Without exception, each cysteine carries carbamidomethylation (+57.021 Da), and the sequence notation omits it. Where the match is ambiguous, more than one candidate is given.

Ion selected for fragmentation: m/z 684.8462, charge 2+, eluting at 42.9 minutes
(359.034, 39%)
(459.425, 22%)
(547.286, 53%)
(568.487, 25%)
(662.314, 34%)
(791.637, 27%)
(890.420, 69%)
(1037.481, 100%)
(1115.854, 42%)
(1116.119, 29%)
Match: ALFFDLDGISDR
Conf.: 0.90
Modified residues: none
Chemical formula: C62H93N15O20
Monoisotopic mass: 1367.6721 Da
Intensity explained: 58%
Bonds covered: 4 of 11
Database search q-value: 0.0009
Measured neutral mass: 1367.678 Da
Residues the ladder does not order: A1-F3, D5-L6, G8-R12
Assigned peaks:
(359.034, 39%) ?
(459.425, 22%) ?
(547.286, 53%) y(5)+
(568.487, 25%) ?
(662.314, 34%) y(6)+
(791.637, 27%) ?
(890.420, 69%) y(8)+
(1037.481, 100%) y(9)+
(1115.854, 42%) ?
(1116.119, 29%) ?

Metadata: Source organism: Arabidopsis thaliana. Conditions of this sample: strain: Col-0; time: 2.5 weeks growth; medium: soil, 16 hour photoperiod. Proteins were digested with trypsin. Source instrument: Q Exactive.